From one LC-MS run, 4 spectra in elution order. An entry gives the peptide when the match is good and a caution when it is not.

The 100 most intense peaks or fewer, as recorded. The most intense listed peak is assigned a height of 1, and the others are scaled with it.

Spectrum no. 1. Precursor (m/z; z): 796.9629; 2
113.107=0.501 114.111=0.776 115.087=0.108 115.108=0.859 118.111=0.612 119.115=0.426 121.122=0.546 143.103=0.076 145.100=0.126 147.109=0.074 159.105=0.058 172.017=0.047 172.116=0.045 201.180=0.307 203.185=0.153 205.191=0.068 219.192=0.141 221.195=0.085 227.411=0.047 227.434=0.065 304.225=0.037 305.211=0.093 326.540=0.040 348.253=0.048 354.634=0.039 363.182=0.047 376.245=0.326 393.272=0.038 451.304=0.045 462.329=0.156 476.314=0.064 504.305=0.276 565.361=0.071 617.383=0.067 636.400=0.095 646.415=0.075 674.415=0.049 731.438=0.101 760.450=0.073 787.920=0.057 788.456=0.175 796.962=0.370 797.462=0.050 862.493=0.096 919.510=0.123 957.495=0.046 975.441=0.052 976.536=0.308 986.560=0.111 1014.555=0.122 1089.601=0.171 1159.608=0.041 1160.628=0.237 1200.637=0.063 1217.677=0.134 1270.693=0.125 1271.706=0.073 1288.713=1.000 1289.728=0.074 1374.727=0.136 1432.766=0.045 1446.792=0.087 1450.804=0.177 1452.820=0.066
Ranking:
1) [iTRAQ8plex]-AQLGGPE[Carbamidomethyl]AGK[iTRAQ8plex] (30%)
Fragment annotation: tag reporter (113.11) | tag reporter (114.11) | tag reporter (115.11) | tag reporter (118.11) | tag reporter (119.12) | tag reporter (121.12) | cleaved tag (305.21) | a1 (348.25) | b1 (376.25) | a2 (476.31) | b2 (504.31) | b3 (617.38) | a4 (646.42) | b4 (674.42) | b5 (731.44) | precursor-NH3 2+ (788.46) | precursor 2+ (796.96) | precursor 2+ isotope (797.46) | y5 (862.49) | y6 (919.51) | y7 (976.54) | a7 (986.56) | b7 (1014.56) | y8 (1089.60) | y9-NH3 (1200.64) | y9 (1217.68)

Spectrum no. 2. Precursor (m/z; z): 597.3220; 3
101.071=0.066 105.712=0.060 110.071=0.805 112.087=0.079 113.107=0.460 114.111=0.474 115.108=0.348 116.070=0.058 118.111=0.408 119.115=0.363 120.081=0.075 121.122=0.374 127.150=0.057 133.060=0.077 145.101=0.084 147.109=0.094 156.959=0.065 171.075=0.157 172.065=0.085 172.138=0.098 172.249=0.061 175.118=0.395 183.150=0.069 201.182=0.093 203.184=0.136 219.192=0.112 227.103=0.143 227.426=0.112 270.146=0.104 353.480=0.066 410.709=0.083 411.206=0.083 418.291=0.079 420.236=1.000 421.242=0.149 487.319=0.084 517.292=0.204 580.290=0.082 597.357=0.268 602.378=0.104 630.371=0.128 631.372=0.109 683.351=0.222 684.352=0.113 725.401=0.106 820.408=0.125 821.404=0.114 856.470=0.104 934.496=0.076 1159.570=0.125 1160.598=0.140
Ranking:
1) [iTRAQ8plex]-DPLPELHEELHR as its M+1 isotope (99%)
Fragment annotation: H immonium (110.07) | R-NH3 immonium (112.09) | tag reporter (113.11) | tag reporter (114.11) | tag reporter (115.11) | tag reporter (118.11) | tag reporter (119.12) | tag reporter (121.12) | y1 (175.12) | int(PE) (227.10) | y6 2+ (410.71) | b1 (420.24) | b1 isotope (421.24) | b2 (517.29) | y9 2+ (580.29) | a3 (602.38) | b3 (630.37) | b3 isotope (631.37) | y5 (683.35) | y5 isotope (684.35) | y6 (820.41) | y6 isotope (821.40) | b5 (856.47) | y9 (1159.57)

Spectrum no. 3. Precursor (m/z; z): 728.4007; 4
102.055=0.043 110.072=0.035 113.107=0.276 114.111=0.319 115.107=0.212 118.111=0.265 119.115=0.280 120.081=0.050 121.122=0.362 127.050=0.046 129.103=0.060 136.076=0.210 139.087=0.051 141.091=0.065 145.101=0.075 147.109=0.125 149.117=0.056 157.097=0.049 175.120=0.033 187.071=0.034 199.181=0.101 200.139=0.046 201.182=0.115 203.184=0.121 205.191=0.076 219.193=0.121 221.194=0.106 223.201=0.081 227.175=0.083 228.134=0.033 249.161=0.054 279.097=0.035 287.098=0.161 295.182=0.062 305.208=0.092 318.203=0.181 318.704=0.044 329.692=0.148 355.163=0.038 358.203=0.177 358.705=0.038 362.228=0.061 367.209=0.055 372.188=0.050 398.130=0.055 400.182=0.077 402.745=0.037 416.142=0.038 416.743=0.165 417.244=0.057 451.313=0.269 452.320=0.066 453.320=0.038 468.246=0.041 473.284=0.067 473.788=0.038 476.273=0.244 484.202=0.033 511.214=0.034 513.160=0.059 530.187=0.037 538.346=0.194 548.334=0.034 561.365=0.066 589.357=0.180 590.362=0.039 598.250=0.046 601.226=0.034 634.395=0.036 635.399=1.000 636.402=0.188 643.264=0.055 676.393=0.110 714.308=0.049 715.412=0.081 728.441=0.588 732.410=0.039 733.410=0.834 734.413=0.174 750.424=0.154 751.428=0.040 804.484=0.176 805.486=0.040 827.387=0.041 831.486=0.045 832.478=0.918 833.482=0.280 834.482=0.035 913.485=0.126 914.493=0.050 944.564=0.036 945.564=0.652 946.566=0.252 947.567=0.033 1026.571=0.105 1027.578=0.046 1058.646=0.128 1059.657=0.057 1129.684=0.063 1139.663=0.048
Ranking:
1) [iTRAQ8plex]-GNISGVLIAGGEN[Deamidated]GNIILYDPSK[iTRAQ8plex] (75%)
2) [iTRAQ8plex]-GNISGVLIAGGENGN[Deamidated]IILYDPSK[iTRAQ8plex] (10%)
Fragment annotation for the first candidate: E immonium (102.06) | tag reporter (113.11) | tag reporter (114.11) | tag reporter (115.11) | tag reporter (118.11) | tag reporter (119.12) | tag reporter (121.12) | int(GV-CO) (129.10) | Y immonium (136.08) | int(GV) (157.10) | int(GE) (187.07) | int(LI-CO) (199.18) | int(NI-CO) (200.14) | int(LI) (227.18) | int(NI) (228.13) | int(YD) (279.10) | int(N[Deamidated]GN) (287.10) | cleaved tag (305.21) | y3 2+ (318.20) | y3 2+ isotope (318.70) | b1 (362.23) | int(NISG) (372.19) | int(N[Deamidated]GNI) (400.18) | int(EN[Deamidated]GN) (416.14) | y1 (451.31) | y1 isotope (452.32) | y1 2nd isotope (453.32) | b2 (476.27) | y2 (538.35) | a3 (561.37) | b3 (589.36) | b3 isotope (590.36) | y3 (635.40) | y3 isotope (636.40) | b4 (676.39) | y4-H2O (732.41) | b5 (733.41) | b5 isotope (734.41) | y4 (750.42) | y4 isotope (751.43) | a6 (804.48) | a6 isotope (805.49) | b6 (832.48) | b6 isotope (833.48) | b6 2nd isotope (834.48) | y5 (913.49) | y5 isotope (914.49) | b7 (945.56) | b7 isotope (946.57) | b7 2nd isotope (947.57) | y6 (1026.57) | y6 isotope (1027.58) | b8 (1058.65) | b8 isotope (1059.66) | b9 (1129.68) | y7 (1139.66)

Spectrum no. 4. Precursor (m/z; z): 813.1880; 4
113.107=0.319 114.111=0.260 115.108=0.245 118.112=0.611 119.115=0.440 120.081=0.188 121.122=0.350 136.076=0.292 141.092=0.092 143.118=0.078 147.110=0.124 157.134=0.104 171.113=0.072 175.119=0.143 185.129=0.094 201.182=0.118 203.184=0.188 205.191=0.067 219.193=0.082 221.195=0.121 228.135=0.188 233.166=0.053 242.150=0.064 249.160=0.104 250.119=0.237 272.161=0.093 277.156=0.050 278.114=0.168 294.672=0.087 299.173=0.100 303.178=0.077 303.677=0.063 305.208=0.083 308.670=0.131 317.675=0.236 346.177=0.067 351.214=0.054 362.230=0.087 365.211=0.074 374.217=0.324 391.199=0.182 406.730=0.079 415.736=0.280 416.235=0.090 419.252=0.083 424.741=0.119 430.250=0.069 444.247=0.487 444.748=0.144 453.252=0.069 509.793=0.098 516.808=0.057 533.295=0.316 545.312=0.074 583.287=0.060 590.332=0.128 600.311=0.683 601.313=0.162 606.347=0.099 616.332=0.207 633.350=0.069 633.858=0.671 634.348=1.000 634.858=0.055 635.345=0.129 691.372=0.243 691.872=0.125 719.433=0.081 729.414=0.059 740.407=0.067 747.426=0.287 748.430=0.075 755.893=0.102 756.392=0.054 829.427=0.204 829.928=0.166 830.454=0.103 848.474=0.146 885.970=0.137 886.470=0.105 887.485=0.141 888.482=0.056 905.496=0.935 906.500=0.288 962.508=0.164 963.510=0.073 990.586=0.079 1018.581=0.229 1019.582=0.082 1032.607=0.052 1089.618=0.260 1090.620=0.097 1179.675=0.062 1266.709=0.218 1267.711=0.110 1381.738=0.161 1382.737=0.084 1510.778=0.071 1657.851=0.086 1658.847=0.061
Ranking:
1) [iTRAQ8plex]-GGNTLTGLALNYIFEN[Deamidated]SFK[iTRAQ8plex]PEAGAR (99%)
Fragment annotation: tag reporter (113.11) | tag reporter (114.11) | tag reporter (115.11) | tag reporter (118.11) | tag reporter (119.12) | tag reporter (121.12) | Y immonium (136.08) | int(GL-CO) (143.12) | int(LA-CO) (157.13) | int(GL) (171.11) | y1 (175.12) | int(LA) (185.13) | int(LN) (228.14) | int(GLA) (242.15) | int(YI-CO) (249.16) | int(NY-CO) (250.12) | int(LTG) (272.16) | int(YI) (277.16) | int(NY) (278.11) | int(ALN) (299.17) | y3 (303.18) | b1 (362.23) | y4 (374.22) | int(LNY) (391.20) | b2 (419.25) | y7 2+ (516.81) | b3 (533.30) | y6-NH3 (583.29) | y6 (600.31) | y6 isotope (601.31) | a4 (606.35) | b4-H2O (616.33) | y9 2+ (633.86) | b4 (634.35) | b4 isotope (635.35) | y10 2+ (691.37) | y10 2+ isotope (691.87) | a5 (719.43) | b5-H2O (729.41) | b5 (747.43) | b5 isotope (748.43) | y11 2+ (755.89) | y11 2+ isotope (756.39) | y12 2+ (829.43) | y12 2+ isotope (829.93) | b6 (848.47) | y13 2+ (885.97) | y13 2+ isotope (886.47) | b7-H2O (887.49) | b7-H2O isotope (888.48) | b7 (905.50) | b7 isotope (906.50) | a8 (990.59) | b8 (1018.58) | b8 isotope (1019.58) | y7 (1032.61) | b9 (1089.62) | b9 isotope (1090.62) | y8 (1179.68) | y9 (1266.71) | y9 isotope (1267.71) | y10 (1381.74) | y10 isotope (1382.74) | y11 (1510.78) | y12 (1657.85) | y12 isotope (1658.85)

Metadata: Sample: Capra hircus. Sample conditions: strain: Anhui white goat; material: ovary; itraq mix: prepubertal and pubertal ovaries. The protease used was trypsin. The experiment used Q Exactive HF as its mass spectrometer.